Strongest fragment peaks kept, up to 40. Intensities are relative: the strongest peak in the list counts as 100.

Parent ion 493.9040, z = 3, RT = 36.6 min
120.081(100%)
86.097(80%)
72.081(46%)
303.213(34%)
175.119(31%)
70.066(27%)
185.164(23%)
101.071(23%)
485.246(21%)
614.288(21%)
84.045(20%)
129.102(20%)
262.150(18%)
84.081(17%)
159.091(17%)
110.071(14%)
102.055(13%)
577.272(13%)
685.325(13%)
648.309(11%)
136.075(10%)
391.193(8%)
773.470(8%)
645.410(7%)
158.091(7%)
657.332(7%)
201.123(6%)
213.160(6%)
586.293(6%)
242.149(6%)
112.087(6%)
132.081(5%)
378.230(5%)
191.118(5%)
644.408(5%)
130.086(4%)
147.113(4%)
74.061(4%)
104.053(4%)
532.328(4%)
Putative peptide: RGGVDEAFAWESR
Probability correct: 99%
Elemental formula: C64H94N20O21
Theoretical neutral mass: 1478.6902 Da
Error: -0.0 ppm
Bond coverage: 8 of 12
Neutral mass: 1478.690 Da
Residues whose order the peaks leave open: R1-D5
Assignments: 175.12 y1, 262.15 y2, 391.19 y3, 577.27 y4, 648.31 y5, 485.25 b5, 614.29 b6, 685.33 b7, 158.09 y1-NH3, 586.29 a6, 657.33 a7, 72.08 immonium V, 84.05 immonium E-H2O, 102.06 immonium E, 112.09 immonium R-NH3, 120.08 immonium F, 159.09 immonium W

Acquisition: Digestion: trypsin. Precursors were fragmented using HCD.